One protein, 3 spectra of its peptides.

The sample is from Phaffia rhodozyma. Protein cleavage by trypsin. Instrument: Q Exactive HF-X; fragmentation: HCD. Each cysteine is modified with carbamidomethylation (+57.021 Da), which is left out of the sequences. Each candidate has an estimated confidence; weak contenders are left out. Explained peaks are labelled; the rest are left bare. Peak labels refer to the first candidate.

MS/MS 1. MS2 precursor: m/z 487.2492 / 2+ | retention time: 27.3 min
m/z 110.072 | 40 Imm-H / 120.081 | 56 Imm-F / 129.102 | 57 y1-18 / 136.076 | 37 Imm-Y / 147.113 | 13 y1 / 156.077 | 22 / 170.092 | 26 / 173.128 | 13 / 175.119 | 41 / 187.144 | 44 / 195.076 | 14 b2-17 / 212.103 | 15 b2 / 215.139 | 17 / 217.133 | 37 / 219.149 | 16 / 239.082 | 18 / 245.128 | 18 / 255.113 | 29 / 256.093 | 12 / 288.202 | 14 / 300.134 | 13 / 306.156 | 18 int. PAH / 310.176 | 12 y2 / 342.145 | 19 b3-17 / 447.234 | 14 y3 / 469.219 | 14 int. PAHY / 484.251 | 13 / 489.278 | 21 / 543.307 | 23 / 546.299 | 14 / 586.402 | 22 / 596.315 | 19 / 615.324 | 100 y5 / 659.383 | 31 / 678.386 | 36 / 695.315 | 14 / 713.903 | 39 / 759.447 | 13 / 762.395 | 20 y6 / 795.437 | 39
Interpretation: NPFPAHYK, 99%

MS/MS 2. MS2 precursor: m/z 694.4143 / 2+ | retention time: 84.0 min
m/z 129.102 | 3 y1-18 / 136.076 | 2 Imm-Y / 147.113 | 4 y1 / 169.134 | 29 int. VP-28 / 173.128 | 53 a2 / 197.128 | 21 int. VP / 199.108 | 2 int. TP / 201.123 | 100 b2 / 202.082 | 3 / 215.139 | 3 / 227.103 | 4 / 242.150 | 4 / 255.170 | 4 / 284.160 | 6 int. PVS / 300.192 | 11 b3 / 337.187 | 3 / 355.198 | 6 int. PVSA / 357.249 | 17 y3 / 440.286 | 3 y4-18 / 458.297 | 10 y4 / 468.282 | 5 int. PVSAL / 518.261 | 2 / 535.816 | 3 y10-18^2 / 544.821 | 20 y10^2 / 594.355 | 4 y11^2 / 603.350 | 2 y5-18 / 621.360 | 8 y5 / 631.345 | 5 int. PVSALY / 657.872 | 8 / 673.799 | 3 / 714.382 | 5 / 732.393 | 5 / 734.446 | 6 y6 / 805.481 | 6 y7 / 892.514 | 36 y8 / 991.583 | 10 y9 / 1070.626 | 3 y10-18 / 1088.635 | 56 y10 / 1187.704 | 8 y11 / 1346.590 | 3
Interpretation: TVVPVSALYTPLK, 99%

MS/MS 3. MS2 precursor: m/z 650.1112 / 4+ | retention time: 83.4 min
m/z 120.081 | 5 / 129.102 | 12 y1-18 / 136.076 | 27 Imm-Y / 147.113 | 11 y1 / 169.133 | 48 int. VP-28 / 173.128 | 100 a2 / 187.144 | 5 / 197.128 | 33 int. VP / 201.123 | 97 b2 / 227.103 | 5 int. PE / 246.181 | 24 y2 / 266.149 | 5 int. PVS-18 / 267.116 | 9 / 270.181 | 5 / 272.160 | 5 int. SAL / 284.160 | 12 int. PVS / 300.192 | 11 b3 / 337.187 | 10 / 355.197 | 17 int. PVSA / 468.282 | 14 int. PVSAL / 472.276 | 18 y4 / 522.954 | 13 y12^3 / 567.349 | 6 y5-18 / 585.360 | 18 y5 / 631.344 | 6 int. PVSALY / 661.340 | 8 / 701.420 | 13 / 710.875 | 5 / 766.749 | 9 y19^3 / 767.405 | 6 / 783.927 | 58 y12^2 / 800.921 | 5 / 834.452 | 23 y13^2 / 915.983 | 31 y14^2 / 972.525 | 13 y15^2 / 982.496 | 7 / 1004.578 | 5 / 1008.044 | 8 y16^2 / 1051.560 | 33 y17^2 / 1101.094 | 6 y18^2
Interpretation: TVVPVSALYTPLK(+114.04)EREDLPEVK, 99%

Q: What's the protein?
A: Protein transport protein SEC23 (A0A0F7SNX4).

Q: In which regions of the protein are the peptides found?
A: TVVPVSALYTPLK (29-41), TVVPVSALYTPLKEREDLPEVK (29-50), NPFPAHYK (85-92).

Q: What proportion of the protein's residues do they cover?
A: The protein has 762 residues and they cover 30 of them (4%).